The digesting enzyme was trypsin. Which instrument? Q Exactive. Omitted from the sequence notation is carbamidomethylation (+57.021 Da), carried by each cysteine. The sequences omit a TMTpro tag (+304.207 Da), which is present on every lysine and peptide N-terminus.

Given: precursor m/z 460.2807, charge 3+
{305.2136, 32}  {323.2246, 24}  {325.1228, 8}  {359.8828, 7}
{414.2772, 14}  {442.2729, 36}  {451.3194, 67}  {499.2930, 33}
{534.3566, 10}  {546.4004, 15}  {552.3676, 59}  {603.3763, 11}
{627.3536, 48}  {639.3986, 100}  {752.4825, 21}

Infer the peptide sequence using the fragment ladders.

The 3+ precursor ion, m/z 460.2807, has neutral mass 1377.820 Da.

Take water plus a proton (19.018) as the start and read the y series from the C-terminus:
y1 451.3194: +432.3016 = K(+304.21)
y2 552.3676: +101.0482 = T
y3 639.3986: +87.0310 = S
y4 752.4825: +113.0839 = L/I
From the final y ion to the full peptide (MH+): 626.35 = a gap, not read here

b series, read from the N-terminus, starting from a proton (1.007):
b1 442.2729: +441.2656 = H with the terminal +304.21
b2 499.2930: +57.0201 = G
b3 627.3536: +128.0606 = Q

For the matched peptide, HGQISTK, the calculated mass is 1377.823 Da. The mass differences alone cannot distinguish L from I.

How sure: confident, 99%
Annotation: 451.3194 (y(1)) | 552.3676 (y(2)) | 639.3986 (y(3)) | 752.4825 (y(4)) | 442.2729 (b(1)) | 499.2930 (b(2)) | 627.3536 (b(3)) | 534.3566 (y(2)-H2O) | 414.2772 (a(1)) | 305.2136 (whole tag)